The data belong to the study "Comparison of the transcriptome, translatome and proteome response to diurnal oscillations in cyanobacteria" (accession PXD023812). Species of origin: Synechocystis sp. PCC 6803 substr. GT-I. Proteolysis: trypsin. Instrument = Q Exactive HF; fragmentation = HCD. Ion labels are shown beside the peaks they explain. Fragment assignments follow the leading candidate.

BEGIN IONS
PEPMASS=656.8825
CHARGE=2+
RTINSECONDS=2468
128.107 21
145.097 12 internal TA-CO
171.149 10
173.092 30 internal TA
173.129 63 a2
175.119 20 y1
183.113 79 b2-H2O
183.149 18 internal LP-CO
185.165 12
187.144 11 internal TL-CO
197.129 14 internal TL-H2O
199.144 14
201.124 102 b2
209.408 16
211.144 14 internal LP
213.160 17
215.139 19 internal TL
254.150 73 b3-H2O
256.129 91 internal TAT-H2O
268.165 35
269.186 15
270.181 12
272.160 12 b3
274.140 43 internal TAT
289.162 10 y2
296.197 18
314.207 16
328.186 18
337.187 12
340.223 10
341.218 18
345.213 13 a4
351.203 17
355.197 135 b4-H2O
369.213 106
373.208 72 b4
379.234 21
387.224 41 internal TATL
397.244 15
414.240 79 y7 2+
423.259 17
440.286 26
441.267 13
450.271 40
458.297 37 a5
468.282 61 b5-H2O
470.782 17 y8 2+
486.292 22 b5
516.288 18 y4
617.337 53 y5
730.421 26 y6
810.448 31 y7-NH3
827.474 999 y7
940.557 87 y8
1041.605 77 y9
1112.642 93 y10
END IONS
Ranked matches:
1) VTATLPITNINR (99%)
Modifications: none
Chemical formula: C57H101N17O18
Theoretical neutral mass: 1311.7510 Da
Mass error: -0.5 ppm
Backbone bonds with an ion: 9 of 11
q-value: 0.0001
Organism: Synechocystis sp.
Observed mass: 1311.750 Da
Stretches of unproven order: V1-T2, N9-I10